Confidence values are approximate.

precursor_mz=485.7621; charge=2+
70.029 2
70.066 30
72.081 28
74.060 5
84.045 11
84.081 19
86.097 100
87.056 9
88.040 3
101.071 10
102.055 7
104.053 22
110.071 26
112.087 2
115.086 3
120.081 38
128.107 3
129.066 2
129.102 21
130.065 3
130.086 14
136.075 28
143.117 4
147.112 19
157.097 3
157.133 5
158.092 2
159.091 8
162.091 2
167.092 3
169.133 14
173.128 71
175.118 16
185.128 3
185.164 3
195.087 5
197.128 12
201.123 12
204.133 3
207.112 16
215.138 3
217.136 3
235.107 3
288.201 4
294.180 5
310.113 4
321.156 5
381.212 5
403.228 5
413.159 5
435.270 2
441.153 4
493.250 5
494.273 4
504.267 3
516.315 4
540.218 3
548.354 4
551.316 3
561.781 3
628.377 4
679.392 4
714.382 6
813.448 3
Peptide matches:
1) GAYMLFLR (confidence 0.99)
Modified residues: none | Chemical formula: C46H71N11O10S | Mass error: -1.0 ppm | Matched intensity: 34% | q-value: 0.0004 | Precursor neutral mass: 969.510 Da
Fragment ions: 86.10 -> immonium L/I | 101.07 -> a2 | 104.05 -> immonium M | 112.09 -> immonium R-17 | 120.08 -> immonium F | 129.07 -> b2 | 136.08 -> immonium Y | 158.09 -> y1-17 | 175.12 -> y1 | 288.20 -> y2 | 435.27 -> y3 | 548.35 -> y4 | 679.39 -> y5

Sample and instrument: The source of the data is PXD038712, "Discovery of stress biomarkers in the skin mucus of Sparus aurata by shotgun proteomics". organism=Sparus aurata. The digestion used trypsin. The measurements were made on Q Exactive.